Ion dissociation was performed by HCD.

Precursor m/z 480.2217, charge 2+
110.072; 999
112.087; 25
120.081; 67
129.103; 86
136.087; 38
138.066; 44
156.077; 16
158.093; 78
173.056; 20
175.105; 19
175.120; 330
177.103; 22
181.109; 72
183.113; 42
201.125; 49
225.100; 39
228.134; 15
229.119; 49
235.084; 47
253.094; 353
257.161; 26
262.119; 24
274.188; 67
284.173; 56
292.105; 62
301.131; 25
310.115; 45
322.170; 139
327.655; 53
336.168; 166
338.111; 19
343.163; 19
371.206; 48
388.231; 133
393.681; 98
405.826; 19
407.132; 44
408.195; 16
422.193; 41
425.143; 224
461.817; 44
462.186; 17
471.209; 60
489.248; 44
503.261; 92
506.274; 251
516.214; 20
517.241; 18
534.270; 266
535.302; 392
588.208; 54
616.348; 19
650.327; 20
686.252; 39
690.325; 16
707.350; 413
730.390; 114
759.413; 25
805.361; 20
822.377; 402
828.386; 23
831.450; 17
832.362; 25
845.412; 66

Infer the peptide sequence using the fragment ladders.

With m/z 480.2217 and charge 2+, the precursor has a neutral mass of 958.429 Da.

y fragments, read from the C-terminus, starting with one water and one proton (19.018):
y1 175.120: +156.102 = R
y2 274.188: +99.068 = V
y3 388.231: +114.043 = N
y4 535.302: +147.071 = F
y5 650.327: +115.025 = D
y6 707.350: +57.023 = G
y7 822.377: +115.027 = D
Remainder from the last y ion to MH+: 137.06 = H

b series, N-terminal end first, starting from the mass of a proton (1.007):
b2 253.094: +252.087 = tentatively D + H, order unknown
b3 310.115: +57.021 = G
b4 425.143: +115.028 = D
b6 686.252: +261.109 = tentatively F + N, order unknown
Gap between the last b ion and the whole peptide (MH+, less water): 255.17 = tentatively R + V, order unknown

The matching sequence is HDGDFNVR, which has a calculated mass of 958.426 Da.

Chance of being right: 99%
Explained peaks:
175.120	y1
274.188	y2
388.231	y3
535.302	y4
650.327	y5
707.350	y6
822.377	y7
253.094	b2
310.115	b3
425.143	b4
686.252	b6
158.093	y1-NH3
257.161	y2-NH3
371.206	y3-NH3
690.325	y6-NH3
235.084	b2-H2O
292.105	b3-H2O
407.132	b4-H2O
225.100	a2
173.056	DG internal
262.119	FN internal
110.072	H immonium
112.087	R-NH3 immonium
120.081	F immonium